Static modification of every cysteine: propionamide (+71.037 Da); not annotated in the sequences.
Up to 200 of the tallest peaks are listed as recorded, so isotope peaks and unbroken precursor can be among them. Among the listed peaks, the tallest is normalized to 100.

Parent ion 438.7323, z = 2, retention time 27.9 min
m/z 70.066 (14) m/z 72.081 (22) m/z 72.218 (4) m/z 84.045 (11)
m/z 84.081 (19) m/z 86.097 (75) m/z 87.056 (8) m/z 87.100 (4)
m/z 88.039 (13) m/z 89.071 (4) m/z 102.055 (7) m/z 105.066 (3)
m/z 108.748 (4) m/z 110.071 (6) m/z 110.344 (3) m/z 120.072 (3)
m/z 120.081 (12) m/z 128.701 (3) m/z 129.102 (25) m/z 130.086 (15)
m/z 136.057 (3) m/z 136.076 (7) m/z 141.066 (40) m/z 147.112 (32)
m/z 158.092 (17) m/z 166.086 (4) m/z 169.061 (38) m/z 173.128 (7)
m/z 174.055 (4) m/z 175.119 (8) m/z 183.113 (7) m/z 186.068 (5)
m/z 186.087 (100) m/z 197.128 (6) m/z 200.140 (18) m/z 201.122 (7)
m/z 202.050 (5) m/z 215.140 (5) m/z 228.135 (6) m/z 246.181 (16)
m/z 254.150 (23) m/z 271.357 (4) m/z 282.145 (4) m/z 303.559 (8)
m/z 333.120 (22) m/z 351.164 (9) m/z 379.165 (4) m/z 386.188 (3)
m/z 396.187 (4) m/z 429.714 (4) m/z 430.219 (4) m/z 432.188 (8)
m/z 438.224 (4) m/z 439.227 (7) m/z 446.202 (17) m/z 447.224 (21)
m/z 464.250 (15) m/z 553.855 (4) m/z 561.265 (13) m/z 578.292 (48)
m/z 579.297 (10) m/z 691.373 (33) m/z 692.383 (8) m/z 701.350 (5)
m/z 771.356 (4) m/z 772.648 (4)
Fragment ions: 186.087 = b2 | 86.097 = immonium L/I | 578.292 = y4 | 169.061 = b2-17 | 691.373 = y5 | 147.112 = y1 | 129.102 = y1-18 | 72.081 = immonium V | 333.120 = internal NW(diox) | 447.224 = y3-17 | 84.081 = immonium K-17 | 200.140 = internal NI-28 | 446.202 = internal INW(diox) | 158.092 = a2 | 246.181 = y2 | 130.086 = y1-17 | 464.250 = y3 | 561.265 = y4-17 | 579.297 = y4 iso1 | 87.056 = immonium N | 432.188 = internal NW(diox)V | 228.135 = internal NI | 282.145 = b3-17 | 430.219 = parent-17^2 | 396.187 = b4-17 | 87.100 = immonium L/I iso1
Matches:
1) ANINW(diox)VK (prob. 0.90)
Mods: dioxidation on W5
Mass error: -0.1 ppm
Matched intensity: 67%
Cleavages seen: 5 of 6
Measured neutral mass: 875.450 Da

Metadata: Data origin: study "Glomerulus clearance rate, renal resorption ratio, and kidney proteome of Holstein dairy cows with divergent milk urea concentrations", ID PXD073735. Source organism: Bos taurus. Experimental condition: strain: German Holstein; material: kidney cortex and medulla; medium: total mixed ration, 15% crude protein. Proteolysis: trypsin. The instrument was Q Exactive HF.